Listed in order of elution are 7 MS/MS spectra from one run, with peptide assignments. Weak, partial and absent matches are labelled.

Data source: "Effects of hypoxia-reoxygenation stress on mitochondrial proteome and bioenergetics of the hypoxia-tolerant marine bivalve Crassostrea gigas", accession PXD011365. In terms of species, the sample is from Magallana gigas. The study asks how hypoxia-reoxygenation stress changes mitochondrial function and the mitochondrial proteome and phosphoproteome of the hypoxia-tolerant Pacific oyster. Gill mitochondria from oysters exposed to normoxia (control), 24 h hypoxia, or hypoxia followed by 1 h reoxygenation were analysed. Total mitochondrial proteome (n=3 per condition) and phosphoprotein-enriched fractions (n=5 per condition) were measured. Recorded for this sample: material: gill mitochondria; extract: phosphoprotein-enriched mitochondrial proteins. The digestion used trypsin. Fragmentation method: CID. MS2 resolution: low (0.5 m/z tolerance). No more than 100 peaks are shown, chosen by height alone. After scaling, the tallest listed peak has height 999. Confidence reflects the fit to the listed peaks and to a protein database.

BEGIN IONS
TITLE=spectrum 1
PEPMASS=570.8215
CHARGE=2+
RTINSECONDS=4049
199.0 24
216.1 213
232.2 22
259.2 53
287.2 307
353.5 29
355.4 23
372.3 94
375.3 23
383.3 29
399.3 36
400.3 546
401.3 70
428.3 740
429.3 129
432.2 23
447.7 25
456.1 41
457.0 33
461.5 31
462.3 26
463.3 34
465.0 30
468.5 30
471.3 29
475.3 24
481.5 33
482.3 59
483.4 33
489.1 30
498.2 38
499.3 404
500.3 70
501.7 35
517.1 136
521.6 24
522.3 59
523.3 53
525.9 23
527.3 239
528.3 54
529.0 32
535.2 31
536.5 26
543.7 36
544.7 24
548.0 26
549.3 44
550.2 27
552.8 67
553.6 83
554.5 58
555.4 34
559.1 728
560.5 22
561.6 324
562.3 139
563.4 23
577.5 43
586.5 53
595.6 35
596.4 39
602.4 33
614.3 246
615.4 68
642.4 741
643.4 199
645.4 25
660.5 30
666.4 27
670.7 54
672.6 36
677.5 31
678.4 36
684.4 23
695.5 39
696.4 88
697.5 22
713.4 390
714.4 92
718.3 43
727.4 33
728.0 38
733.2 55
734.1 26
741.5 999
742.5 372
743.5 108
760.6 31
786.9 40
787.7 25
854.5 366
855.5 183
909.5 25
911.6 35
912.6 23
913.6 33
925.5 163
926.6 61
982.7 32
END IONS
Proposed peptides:
1. (+57.02)-TGAIVDVPVGR	85%
Modifications: carbamidomethylation on the N-terminus; Theoretical neutral mass: 1139.6299 Da; Explained intensity: 69%; Backbone bonds with an ion: 8 of 10; Order taken from the database: P8-V9, G10-R11
Fragment annotation: 216.1 = b2, 232.2 = y2, 259.2 = a3, 287.2 = b3, 372.3 = a4, 400.3 = b4, 401.3 = b4 13C, 428.3 = y4, 429.3 = y4 13C, 499.3 = b5, 500.3 = b5 13C, 527.3 = y5, 528.3 = y5 13C, 561.6 = precursor-H2O++, 596.4 = b6-H2O, 614.3 = b6, 615.4 = b6 13C, 642.4 = y6, 643.4 = y6 13C, 695.5 = b7-H2O, 696.4 = b7-NH3, 697.5 = b7-NH3 13C, 713.4 = b7, 714.4 = b7 13C, 741.5 = y7, 742.5 = y7 13C, 854.5 = y8, 855.5 = y8 13C, 909.5 = b9, 925.5 = y9, 926.6 = y9 13C, 982.7 = y10

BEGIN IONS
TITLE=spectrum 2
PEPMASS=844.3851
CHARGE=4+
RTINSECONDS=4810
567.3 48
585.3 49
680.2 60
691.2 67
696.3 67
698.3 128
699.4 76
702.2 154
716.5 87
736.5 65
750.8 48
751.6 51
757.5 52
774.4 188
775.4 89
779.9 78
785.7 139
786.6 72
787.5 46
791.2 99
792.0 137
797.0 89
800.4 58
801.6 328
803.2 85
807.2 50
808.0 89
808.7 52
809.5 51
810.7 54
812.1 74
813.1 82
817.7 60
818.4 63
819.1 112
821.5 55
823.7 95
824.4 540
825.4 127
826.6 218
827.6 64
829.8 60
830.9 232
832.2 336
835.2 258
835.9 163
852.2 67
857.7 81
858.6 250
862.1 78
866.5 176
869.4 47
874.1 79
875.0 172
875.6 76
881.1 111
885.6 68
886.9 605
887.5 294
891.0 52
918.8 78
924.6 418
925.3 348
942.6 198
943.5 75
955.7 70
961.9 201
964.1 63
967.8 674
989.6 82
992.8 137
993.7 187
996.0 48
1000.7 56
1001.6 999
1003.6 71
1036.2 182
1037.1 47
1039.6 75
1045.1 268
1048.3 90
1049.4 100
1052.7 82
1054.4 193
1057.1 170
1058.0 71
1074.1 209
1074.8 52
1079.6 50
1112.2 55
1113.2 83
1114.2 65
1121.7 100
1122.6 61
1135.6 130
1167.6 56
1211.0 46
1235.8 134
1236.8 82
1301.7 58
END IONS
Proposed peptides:
1. GPSMTELSTPNTSPNHQVYHC(+57.02)NFPTAIC(+57.02)GR at M+1	90%
Modifications: carbamidomethylation on C21 and carbamidomethylation on C28; Theoretical neutral mass: 3372.5074 Da; Explained intensity: 35%; Backbone bonds with an ion: 10 of 29; Order taken from the database: G1-S3, M4-T5, S8-T9, N11-T12, P14-H16, Q17-F23, P24-R30
Fragment annotation: 585.3 = b6-H2O, 698.3 = b7-H2O, 699.4 = b7-H2O 13C, 716.5 = b7, 774.4 = y7, 775.4 = y7 13C, 824.4 = y21+++, 826.6 = b16++, 886.9 = y23+++, 924.6 = y24+++, 967.8 = y25+++, 1001.6 = b10, 1036.2 = y17++, 1045.1 = y27+++, 1079.6 = y18++, 1235.8 = y21++

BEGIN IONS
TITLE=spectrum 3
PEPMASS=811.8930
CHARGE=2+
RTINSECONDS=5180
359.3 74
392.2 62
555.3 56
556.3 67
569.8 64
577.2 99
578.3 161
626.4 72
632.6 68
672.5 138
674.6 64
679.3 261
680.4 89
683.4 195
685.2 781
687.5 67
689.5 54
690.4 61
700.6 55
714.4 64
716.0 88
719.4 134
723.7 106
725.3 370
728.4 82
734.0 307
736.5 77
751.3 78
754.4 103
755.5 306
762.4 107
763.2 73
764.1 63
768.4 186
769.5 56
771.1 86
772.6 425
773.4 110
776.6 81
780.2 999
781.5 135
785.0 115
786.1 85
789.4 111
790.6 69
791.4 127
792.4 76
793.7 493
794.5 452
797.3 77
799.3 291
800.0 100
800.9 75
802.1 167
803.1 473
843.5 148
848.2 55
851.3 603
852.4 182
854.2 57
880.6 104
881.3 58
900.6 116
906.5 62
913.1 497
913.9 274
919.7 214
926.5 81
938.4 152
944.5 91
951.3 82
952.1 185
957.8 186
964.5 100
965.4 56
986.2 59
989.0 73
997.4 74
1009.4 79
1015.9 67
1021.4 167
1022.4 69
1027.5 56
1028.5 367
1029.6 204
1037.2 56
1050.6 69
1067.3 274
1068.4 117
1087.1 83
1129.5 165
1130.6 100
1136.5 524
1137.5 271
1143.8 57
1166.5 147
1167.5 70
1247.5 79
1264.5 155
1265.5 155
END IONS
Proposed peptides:
1. GVTTQN(+0.98)GIATTWNMK	98%
Modifications: deamidation on N6; Theoretical neutral mass: 1621.7770 Da; Explained intensity: 38%; Backbone bonds with an ion: 11 of 14; Order taken from the database: G1-V2, N13-K15
Fragment annotation: 359.3 = b4, 392.2 = y3, 578.3 = y4, 679.3 = y5, 680.4 = y5 13C, 683.4 = y12++, 734.0 = y13++, 754.4 = b8-H2O, 762.4 = y6-H2O, 780.2 = y6, 803.1 = precursor-H2O++, 843.5 = b9, 851.3 = y7, 852.4 = y7 13C, 926.5 = b10-H2O, 944.5 = b10, 964.5 = y8, 965.4 = y8 13C, 1021.4 = y9, 1022.4 = y9 13C, 1027.5 = b11-H2O, 1028.5 = b11-NH3, 1029.6 = b11-NH3 13C, 1136.5 = y10, 1137.5 = y10 13C, 1247.5 = y11-NH3, 1264.5 = y11, 1265.5 = y11 13C

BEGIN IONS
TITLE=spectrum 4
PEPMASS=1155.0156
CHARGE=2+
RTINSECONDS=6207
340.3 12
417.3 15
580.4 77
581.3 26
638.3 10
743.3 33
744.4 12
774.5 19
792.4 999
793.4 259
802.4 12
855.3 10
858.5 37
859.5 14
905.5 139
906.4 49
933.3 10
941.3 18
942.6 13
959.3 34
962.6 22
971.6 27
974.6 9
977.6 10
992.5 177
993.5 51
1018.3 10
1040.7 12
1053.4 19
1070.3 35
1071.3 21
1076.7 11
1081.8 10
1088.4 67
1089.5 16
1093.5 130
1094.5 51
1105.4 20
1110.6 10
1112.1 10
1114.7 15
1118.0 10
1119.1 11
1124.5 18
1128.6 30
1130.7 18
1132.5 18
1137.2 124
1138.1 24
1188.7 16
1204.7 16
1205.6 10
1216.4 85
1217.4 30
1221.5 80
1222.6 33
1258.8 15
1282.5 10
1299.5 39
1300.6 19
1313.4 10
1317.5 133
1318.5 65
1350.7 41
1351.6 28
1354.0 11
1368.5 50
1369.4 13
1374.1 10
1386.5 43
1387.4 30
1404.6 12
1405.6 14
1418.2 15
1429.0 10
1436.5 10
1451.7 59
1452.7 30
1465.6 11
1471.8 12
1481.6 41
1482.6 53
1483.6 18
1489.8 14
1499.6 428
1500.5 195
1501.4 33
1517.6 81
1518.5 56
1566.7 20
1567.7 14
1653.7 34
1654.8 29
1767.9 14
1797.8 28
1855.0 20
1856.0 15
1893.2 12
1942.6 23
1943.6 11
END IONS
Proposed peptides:
1. (+57.02)-FYSSNSDTEQTSLPDYIER	85%
Modifications: carbamidomethylation on the N-terminus; Theoretical neutral mass: 2308.0132 Da; Explained intensity: 77%; Backbone bonds with an ion: 11 of 18; Order taken from the database: F1-Y2, S3-N5, P14-D15, Y16-R19
Fragment annotation: 580.4 = y4, 581.3 = y4 13C, 743.3 = b6, 744.4 = b6 13C, 792.4 = y6, 793.4 = y6 13C, 858.5 = b7, 859.5 = b7 13C, 905.5 = y7, 906.4 = y7 13C, 959.3 = b8, 971.6 = y17++, 992.5 = y8, 993.5 = y8 13C, 1070.3 = b9-H2O, 1088.4 = b9, 1089.5 = b9 13C, 1093.5 = y9, 1094.5 = y9 13C, 1216.4 = b10, 1217.4 = b10 13C, 1221.5 = y10, 1222.6 = y10 13C, 1299.5 = b11-H2O, 1300.6 = b11-H2O 13C, 1317.5 = b11, 1318.5 = b11 13C, 1350.7 = y11, 1351.6 = y11 13C, 1386.5 = b12-H2O, 1451.7 = y12, 1452.7 = y12 13C, 1499.6 = b13-H2O, 1500.5 = b13-H2O 13C, 1517.6 = b13, 1518.5 = b13 13C, 1653.7 = y14, 1654.8 = y14 13C

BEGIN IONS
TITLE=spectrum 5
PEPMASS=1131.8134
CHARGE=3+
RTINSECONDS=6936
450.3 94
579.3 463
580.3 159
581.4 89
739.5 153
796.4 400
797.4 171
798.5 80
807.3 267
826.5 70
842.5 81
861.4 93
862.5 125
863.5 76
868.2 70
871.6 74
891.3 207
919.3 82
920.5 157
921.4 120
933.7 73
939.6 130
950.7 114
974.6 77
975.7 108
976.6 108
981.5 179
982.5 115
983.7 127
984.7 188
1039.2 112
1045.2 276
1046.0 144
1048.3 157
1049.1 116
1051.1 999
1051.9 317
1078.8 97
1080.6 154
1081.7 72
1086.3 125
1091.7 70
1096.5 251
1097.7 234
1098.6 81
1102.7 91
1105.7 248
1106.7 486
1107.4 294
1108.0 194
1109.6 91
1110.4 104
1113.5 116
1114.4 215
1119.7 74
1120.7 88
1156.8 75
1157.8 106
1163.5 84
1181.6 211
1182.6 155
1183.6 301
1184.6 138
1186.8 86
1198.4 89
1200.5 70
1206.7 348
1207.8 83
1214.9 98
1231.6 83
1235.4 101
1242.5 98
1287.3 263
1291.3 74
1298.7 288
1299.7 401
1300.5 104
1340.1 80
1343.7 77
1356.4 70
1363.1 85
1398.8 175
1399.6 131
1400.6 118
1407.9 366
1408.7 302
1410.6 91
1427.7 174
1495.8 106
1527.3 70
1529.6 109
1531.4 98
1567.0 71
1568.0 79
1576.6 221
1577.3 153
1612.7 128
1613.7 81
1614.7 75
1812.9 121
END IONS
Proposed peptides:
1. IEPC(+57.02)GHLLC(+57.02)TPC(+57.02)LTQWQ(+0.98)DSDGQGC(+57.02)PFC(+57.02)R	65%
2. IEPC(+57.02)GHLLC(+57.02)TPC(+57.02)LTQ(+0.98)WQDSDGQGC(+57.02)PFC(+57.02)R	15%
3. IEPC(+57.02)GHLLC(+57.02)TPC(+57.02)LTQWQDSDGQGC(+57.02)PFC(+57.02)R at M+1	5%
Fragment annotation for the leading candidate: 579.3 = y4, 580.3 = y4 13C, 739.5 = y5, 796.4 = y6, 797.4 = y6 13C, 862.5 = y14-H2O++, 871.6 = y14++, 891.3 = b15++, 920.5 = b8, 981.5 = y8, 982.5 = y8 13C, 1051.1 = y26+++, 1080.6 = b9, 1081.7 = b9 13C, 1096.5 = y9, 1157.8 = y19++, 1181.6 = b10, 1182.6 = b10 13C, 1183.6 = y10, 1184.6 = y10 13C, 1299.7 = b22++, 1407.9 = b24++, 1427.7 = y12, 1613.7 = y13, 1614.7 = y13 13C

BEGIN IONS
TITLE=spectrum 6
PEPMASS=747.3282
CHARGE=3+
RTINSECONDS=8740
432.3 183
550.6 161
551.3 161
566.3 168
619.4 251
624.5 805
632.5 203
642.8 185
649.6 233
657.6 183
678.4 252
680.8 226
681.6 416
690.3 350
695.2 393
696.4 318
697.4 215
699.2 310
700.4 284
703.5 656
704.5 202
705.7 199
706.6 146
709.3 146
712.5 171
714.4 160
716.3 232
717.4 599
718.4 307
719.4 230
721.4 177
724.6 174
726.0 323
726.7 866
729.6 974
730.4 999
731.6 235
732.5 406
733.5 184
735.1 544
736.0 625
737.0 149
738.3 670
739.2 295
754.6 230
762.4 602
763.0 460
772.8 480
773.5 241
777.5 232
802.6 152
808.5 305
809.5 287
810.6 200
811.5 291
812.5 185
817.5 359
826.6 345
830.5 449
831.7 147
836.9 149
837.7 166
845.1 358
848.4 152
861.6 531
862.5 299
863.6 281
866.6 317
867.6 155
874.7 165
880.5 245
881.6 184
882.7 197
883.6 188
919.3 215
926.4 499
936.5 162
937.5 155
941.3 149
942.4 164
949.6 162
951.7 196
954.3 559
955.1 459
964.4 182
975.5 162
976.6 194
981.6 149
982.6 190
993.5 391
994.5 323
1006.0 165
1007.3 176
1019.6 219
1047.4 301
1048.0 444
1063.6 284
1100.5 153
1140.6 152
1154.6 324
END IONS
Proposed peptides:
1. DDTGSLQYIFC(+71.04)DDGTDLYK	75%
Fragment annotation: 624.5 = y10++, 680.8 = y11++, 717.4 = b7, 718.4 = b7 13C, 762.4 = y12++, 772.8 = b13++, 811.5 = y7, 812.5 = y7 13C, 826.6 = y13++, 880.5 = b8, 926.4 = y8, 993.5 = b9, 1047.4 = b18++, 1100.5 = y9, 1140.6 = b10

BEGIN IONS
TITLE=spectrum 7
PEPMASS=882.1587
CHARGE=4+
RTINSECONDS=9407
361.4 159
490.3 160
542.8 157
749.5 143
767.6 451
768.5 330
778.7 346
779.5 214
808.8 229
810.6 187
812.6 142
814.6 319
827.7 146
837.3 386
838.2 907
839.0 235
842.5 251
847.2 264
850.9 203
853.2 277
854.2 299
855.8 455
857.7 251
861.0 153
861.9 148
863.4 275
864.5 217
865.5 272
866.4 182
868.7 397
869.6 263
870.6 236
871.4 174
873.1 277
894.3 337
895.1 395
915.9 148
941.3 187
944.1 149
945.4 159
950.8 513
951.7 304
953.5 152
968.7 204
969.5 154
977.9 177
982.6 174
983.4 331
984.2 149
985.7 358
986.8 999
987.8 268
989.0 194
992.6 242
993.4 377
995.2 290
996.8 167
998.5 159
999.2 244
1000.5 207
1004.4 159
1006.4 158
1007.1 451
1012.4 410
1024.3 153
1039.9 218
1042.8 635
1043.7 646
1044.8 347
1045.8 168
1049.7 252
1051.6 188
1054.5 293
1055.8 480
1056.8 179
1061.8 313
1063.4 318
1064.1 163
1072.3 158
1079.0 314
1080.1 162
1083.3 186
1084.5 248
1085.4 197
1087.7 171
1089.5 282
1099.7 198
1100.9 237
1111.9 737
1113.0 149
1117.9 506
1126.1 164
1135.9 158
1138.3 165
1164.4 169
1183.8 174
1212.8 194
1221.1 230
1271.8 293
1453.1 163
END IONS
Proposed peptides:
1. GLATFSLTEDVLKDEYDDLSDLTSM(+15.99)QMESVR at M+1	50%
2. GLATFSLTEDVLKDEYDDLSDLTSMQM(+15.99)ESVR at M+1	10%
These differ only in where the modification sits.
Fragment annotation for the leading candidate: 361.4 = y3, 490.3 = y4 or b5, 749.5 = y6, 810.6 = b15++, 814.6 = y14++, 953.5 = y16++, 983.4 = y8, 1007.1 = b18++, 1061.8 = y27+++, 1063.4 = b19++, 1084.5 = y9, 1085.4 = y9 13C, 1221.1 = b22++, 1271.8 = b23++